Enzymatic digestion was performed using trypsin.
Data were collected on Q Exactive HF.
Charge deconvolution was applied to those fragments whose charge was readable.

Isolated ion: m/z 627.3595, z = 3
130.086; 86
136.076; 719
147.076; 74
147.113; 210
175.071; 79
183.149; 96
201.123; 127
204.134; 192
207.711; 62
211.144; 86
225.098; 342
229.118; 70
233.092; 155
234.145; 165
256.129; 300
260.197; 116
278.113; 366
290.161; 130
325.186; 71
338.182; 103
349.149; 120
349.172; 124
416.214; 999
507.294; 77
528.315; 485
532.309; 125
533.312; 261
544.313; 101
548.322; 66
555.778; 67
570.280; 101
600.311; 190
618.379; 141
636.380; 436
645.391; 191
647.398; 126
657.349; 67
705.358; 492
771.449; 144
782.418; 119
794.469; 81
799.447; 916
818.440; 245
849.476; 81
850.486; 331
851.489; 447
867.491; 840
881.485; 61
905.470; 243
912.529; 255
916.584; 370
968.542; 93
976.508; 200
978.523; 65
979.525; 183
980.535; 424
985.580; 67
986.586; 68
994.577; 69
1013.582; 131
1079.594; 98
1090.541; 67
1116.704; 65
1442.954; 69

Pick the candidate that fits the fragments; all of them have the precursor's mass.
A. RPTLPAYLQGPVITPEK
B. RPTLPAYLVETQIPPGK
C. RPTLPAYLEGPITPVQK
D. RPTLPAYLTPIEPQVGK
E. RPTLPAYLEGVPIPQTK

Best fit: D

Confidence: firm
Interpreted peaks: [(147.113, "y1"), (204.134, "y2"), (528.315, "y5"), (657.349, "y6"), (867.491, "y8"), (968.542, "y9"), (636.380, "b6"), (799.447, "b7"), (912.529, "b8"), (1013.582, "b9"), (507.294, "b9++"), (130.086, "y1-NH3"), (849.476, "y8-H2O"), (532.309, "y10-H2O++"), (338.182, "b3-NH3"), (548.322, "b5-NH3"), (618.379, "b6-H2O"), (782.418, "b7-NH3"), (771.449, "a7"), (985.580, "a9"), (325.186, "internal-PQV"), (136.076, "imm(Y)"), (986.586, "a9 M+1")]